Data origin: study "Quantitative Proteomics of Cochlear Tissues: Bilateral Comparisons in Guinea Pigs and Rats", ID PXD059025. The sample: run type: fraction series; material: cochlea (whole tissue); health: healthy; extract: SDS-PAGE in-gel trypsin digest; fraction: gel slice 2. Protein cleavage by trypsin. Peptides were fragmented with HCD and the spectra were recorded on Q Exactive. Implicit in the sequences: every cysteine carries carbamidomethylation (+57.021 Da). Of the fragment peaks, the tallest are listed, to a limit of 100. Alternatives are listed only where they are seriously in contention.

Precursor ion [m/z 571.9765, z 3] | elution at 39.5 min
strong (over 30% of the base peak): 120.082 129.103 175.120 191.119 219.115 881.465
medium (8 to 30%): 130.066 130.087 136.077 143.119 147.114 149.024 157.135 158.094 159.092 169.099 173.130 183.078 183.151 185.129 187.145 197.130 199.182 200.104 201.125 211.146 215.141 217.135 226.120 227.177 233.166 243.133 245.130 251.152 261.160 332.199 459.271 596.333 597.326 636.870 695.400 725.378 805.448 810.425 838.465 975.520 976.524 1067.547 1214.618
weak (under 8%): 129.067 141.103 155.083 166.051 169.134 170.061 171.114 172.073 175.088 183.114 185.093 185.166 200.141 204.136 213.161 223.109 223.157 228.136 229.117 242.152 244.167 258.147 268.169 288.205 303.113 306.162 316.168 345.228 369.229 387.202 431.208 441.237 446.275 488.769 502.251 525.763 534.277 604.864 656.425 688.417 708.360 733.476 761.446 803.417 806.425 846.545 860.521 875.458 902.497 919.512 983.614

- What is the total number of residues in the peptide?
  Number of residues: 15.

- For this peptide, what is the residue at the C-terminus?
  The residue is arginine (R).

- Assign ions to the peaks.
  175.12 y1+
288.21 y2+
345.23 y3+
459.27 y4+
596.33 y5+
695.40 y6+
810.43 y7+
881.47 y8+
441.24 y8++
1067.55 y9+
534.28 y9++
1214.62 y10+
219.12 b2+
332.20 b3+
158.09 y1-NH3+
525.76 y9-NH3++
191.12 a2+
316.17 internal APF
431.21 internal PFW
502.25 internal APFW
120.08 Imm-F
159.09 Imm-W

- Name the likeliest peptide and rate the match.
  AFIAPFWADVHNGIR (firm)

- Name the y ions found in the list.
  y1, y2, y3, y4, y5, y6, y7, y8, y9 and y10.

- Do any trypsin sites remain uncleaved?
  No.

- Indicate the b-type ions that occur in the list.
  b2 and b3.

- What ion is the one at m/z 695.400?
  The m/z 695.400 peak is y6+, meaning the last 6 residues (VHNGIR), charge 1+.